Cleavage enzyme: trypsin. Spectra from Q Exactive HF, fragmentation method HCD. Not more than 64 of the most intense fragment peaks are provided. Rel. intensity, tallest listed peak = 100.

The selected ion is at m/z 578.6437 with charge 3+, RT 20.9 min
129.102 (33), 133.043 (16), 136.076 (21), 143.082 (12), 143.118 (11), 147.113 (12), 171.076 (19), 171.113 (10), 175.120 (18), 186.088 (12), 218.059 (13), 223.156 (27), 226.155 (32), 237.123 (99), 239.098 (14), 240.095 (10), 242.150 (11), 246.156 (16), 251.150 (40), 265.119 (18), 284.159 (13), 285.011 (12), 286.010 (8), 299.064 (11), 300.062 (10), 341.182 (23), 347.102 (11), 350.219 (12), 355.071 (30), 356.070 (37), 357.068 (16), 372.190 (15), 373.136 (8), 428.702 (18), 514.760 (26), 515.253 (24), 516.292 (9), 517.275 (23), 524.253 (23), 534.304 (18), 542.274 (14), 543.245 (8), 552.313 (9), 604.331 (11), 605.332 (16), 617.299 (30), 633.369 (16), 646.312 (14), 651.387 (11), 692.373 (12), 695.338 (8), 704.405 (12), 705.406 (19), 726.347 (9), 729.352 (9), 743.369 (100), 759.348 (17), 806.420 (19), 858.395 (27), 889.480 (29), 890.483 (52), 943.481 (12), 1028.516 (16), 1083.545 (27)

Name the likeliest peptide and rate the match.
  HLVTTVPKDPEAAEAR | 99%

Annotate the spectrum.
y1 = 175.12 | a2 = 223.16 | y2 = 246.16 | b2 = 251.15 | internal-PKD = 341.18 | b3 = 350.22 | y7^2+ = 372.19 | y5 = 517.28 | b5-H2O = 534.30 | y10^2+ = 542.27 | b5 = 552.31 | b6-H2O = 633.37 | y6 = 646.31 | b6 = 651.39 | y7-NH3 = 726.35 | y7 = 743.37 | y8 = 858.40 | y10 = 1083.55

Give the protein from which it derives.
Versican core protein (VCAN, P13611), residues 1415 to 1430.

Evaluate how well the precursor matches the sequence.
The error is -0.9 ppm, given a calculated m/z of 578.6442.